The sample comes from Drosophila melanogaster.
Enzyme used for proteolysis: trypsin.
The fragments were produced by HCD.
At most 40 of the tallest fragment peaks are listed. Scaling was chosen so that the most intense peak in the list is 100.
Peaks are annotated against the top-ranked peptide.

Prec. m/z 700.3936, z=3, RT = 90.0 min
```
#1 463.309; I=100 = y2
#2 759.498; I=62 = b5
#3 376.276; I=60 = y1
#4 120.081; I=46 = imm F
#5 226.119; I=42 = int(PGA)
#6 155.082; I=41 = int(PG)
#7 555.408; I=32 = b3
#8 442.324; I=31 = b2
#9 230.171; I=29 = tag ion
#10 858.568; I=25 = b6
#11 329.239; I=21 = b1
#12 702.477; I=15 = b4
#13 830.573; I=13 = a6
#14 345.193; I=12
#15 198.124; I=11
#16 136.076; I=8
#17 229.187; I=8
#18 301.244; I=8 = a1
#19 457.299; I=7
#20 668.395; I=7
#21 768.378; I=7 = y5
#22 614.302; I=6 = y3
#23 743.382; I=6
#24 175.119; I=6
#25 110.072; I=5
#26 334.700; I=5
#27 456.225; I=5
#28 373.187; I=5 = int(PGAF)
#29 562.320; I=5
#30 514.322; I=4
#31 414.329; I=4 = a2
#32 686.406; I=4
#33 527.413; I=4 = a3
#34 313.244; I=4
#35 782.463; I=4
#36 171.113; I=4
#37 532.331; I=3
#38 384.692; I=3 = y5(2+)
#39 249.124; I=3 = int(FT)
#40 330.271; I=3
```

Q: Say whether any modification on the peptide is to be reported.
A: The answer is yes: a TMT 6/10/11-plex tag on the N-terminus, trioxidation on C14 and a TMT 6/10/11-plex tag on K16.

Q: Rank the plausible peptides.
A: (tmt)-VIIFGVPGAFTPGC(triox)SK(tmt)
How sure: probable

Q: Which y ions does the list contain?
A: y1, y2, y3 and y5.

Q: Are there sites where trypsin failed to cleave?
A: Count: 0.

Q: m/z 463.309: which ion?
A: The peak at m/z 463.309 is y2: the last 2 residues (SK), charge 1+.

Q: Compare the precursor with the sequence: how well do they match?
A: That is an error of +2.4 ppm, since the calculated m/z is 700.3919.